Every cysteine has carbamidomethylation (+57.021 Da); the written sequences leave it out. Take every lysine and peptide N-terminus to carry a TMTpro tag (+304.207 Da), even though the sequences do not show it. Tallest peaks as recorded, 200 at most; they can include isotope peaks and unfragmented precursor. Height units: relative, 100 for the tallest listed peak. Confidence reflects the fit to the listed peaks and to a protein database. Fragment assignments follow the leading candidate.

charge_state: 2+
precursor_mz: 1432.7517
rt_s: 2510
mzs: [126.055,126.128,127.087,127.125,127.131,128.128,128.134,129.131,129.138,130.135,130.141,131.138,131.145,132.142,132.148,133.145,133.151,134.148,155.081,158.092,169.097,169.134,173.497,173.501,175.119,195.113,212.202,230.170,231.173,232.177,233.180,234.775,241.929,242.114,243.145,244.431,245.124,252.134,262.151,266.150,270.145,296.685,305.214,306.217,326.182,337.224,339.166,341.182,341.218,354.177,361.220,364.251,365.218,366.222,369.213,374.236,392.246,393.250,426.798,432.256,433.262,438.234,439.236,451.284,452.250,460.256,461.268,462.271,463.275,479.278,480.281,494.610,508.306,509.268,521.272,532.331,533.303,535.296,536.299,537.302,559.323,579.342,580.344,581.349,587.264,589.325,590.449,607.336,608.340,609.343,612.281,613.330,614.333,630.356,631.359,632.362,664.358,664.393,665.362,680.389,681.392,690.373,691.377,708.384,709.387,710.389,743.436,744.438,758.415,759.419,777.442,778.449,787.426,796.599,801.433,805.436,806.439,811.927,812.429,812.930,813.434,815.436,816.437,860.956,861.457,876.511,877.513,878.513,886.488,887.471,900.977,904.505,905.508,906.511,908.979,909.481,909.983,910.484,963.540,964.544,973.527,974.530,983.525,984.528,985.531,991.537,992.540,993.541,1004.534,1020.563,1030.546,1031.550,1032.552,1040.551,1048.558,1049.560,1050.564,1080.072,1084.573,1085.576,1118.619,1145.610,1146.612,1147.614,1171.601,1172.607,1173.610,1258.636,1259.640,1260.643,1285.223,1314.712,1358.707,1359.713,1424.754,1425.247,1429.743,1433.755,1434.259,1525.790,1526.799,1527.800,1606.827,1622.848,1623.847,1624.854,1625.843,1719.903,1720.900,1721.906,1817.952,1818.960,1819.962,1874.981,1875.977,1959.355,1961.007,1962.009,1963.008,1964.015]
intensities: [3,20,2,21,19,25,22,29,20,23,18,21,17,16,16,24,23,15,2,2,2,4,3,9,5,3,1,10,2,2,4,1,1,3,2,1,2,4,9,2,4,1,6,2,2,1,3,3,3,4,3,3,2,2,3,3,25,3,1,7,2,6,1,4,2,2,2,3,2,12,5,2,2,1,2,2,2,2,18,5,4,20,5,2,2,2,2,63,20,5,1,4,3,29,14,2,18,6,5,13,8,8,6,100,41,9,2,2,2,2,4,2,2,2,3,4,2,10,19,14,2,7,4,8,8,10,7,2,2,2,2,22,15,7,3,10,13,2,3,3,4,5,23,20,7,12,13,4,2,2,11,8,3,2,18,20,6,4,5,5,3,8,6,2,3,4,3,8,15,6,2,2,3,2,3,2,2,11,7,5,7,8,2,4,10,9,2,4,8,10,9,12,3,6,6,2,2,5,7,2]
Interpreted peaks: 175.119 -> y_1 +R, 262.151 -> y_2 +S, 361.220 -> y_3 +V, 432.256 -> y_4 +A, 533.303 -> y_5 +T, 630.356 -> y_6 +P, 758.415 -> y_7 +Q, 815.436 -> y_8 +G, 983.525 -> y_10 +PA, 1084.573 -> y_11 +T, 1171.601 -> y_12 +S, 1258.636 -> y_13 +S, 1525.790 -> y_16 +PAV, 1622.848 -> y_17 +P, 811.927 -> y_17^2+, 1719.903 -> y_18 +P, 908.979 -> y_19^2+ +P, 1961.007 -> y_21 +SG, 1030.546 -> y_22^2+ +V, 392.246 -> b_1 +S, 479.278 -> b_2 +S, 536.299 -> b_3 +G, 607.336 -> b_4 +A, 708.384 -> b_5 +T, 805.436 -> b_6 +P, 904.505 -> b_7 +V, 991.537 -> b_8 +S, 1048.558 -> b_9 +G, 1145.610 -> b_10 +P, 158.092 -> y_1-NH3, 245.124 -> y_2-NH3, 613.330 -> y_6-NH3, 461.268 -> b_2-H2O, 589.325 -> b_4-H2O, 690.373 -> b_5-H2O, 787.426 -> b_6-H2O, 973.527 -> b_8-H2O, 364.251 -> a_1, 451.284 -> a_2, 508.306 -> a_3, 579.342 -> a_4, 680.389 -> a_5, 777.442 -> a_6, 876.511 -> a_7, 963.540 -> a_8, 1020.563 -> a_9, 127.087 -> int. GP-CO, 155.081 -> int. GP, 169.097 -> int. PA, 195.113 -> int. PP, 242.114 -> int. SGP, 252.134 -> int. GPP, 266.150 -> int. PPA, 270.145 -> int. ATP, 339.166 -> int. SGPP, 341.182 -> int. PVSG, 354.177 -> int. PAGQ, 365.218 -> int. PPAV, 369.213 -> int. ATPV, 438.234 -> int. PVSGP, 452.250 -> int. PPAVS, 460.256 -> int. PPPPA, 462.271 -> int. PPPAV, 559.323 -> int. PPPPAV, 305.214 -> whole tag, 126.128 -> reporter, 127.125 -> reporter, 127.131 -> reporter, 128.128 -> reporter, 128.134 -> reporter, 129.131 -> reporter, 129.138 -> reporter, 130.135 -> reporter, 130.141 -> reporter, 131.138 -> reporter, 131.145 -> reporter, 132.142 -> reporter, 132.148 -> reporter, 133.145 -> reporter, 133.151 -> reporter, 134.148 -> reporter, 306.217 -> whole tag isotope, 393.250 -> b_1 isotope, 433.262 -> y_4 isotope, 439.236 -> int. PVSGP isotope, 463.275 -> int. PPPAV isotope, 480.281 -> b_2 isotope, 537.302 -> b_3 isotope, 580.344 -> a_4 isotope, 581.349 -> a_4 2nd isotope, 608.340 -> b_4 isotope, 609.343 -> b_4 2nd isotope, 614.333 -> y_6-NH3 isotope, 631.359 -> y_6 isotope, 632.362 -> y_6 2nd isotope, 681.392 -> a_5 isotope, 691.377 -> b_5-H2O isotope, 709.387 -> b_5 isotope, 710.389 -> b_5 2nd isotope, 759.419 -> y_7 isotope, 778.449 -> a_6 isotope, 806.439 -> b_6 isotope, 812.429 -> y_17^2+ isotope, 812.930 -> y_17^2+ 2nd isotope, 813.434 -> y_17^2+ 3rd isotope, 816.437 -> y_8 isotope, 877.513 -> a_7 isotope, 878.513 -> a_7 2nd isotope, 905.508 -> b_7 isotope, 906.511 -> b_7 2nd isotope, 964.544 -> a_8 isotope, 974.530 -> b_8-H2O isotope, 984.528 -> y_10 isotope, 985.531 -> y_10 2nd isotope, 992.540 -> b_8 isotope, 993.541 -> b_8 2nd isotope, 1049.560 -> b_9 isotope, 1050.564 -> b_9 2nd isotope, 1085.576 -> y_11 isotope, 1146.612 -> b_10 isotope, 1147.614 -> b_10 2nd isotope, 1172.607 -> y_12 isotope, 1173.610 -> y_12 2nd isotope, 1526.799 -> y_16 isotope, 1527.800 -> y_16 2nd isotope
Interpretation: SSGATPVSGPPPPAVSSTPAGQPTAVSR (prob. 99%)
Mods: only the fixed ones
Formula: C117[13C]7H203N33[15N]2O42
Theoretical neutral mass: 2863.5000 Da
Precursor error: -3.9 ppm
Explained intensity: 79%
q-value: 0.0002
Species: Rattus norvegicus
Measured neutral mass: 2863.489 Da

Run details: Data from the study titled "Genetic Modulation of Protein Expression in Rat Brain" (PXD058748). Derived from Rattus norvegicus. Recorded for this sample: material: whole brain. Proteolysis was carried out with trypsin. Fragmentation was carried out by HCD, with Orbitrap Fusion as the instrument.